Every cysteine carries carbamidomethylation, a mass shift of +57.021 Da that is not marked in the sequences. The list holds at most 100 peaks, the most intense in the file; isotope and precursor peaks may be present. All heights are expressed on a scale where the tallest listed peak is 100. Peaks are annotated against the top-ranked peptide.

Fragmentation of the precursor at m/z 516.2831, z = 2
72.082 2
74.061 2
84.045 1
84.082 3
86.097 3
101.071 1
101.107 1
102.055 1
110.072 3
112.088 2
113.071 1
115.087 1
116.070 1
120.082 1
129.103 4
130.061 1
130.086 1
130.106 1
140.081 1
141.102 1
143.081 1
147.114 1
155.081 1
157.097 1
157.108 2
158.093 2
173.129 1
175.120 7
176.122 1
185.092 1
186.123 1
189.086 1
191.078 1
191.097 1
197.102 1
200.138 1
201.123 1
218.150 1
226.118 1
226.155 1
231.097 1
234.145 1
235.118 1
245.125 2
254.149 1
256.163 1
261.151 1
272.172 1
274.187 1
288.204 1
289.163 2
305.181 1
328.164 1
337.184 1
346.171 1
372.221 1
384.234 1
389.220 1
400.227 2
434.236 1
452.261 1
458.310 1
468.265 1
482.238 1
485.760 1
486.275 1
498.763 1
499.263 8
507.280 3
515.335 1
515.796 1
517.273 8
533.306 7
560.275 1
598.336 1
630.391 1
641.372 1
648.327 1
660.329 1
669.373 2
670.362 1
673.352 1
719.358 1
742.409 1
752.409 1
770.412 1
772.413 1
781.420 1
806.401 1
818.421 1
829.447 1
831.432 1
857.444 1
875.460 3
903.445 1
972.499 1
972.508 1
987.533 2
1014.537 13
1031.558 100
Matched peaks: 72.082: V immonium | 74.061: T immonium | 112.088: R-NH3 immonium | 157.108: y1-H2O | 158.093: y1-NH3 | 175.120: y1 | 176.122: y1+i | 197.102: b2-NH3 | 245.125: y2-NH3 | 346.171: y3-NH3 | 384.234: b4 | 434.236: y4 | 482.238: b5-NH3 | 499.263: b5 | 507.280: precursor-H2O^2 | 533.306: y5 | 598.336: b6 | 641.372: a7 | 648.327: y6 | 669.373: b7 | 752.409: b8-H2O | 770.412: b8 | 857.444: b9 | 875.460: y9 | 1031.558: precursor
Assignment: RGVADVATSR [confident, 99%]
Chemical formula: C41H74N16O15
Calculated monoisotopic mass: 1030.5520 Da
Precursor mass error: -0.3 ppm
Matched intensity: 66%
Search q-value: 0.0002
Protein: PspA/IM30 family protein (SRIMR7_30185, A0ABY3ZD84)
Protein positions: 42-51
Taxon: Streptomyces rimosus
Stretches of unproven order: G2-A4

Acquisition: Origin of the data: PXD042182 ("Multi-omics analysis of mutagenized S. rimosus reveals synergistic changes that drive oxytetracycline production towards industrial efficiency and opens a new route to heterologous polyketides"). The specimen is from Streptomyces rimosus subsp. rimosus. Recorded for this sample: material: cells. Cleaved with trypsin. Instrument: Q Exactive HF. Charge deconvolution was applied to those fragments whose charge was readable.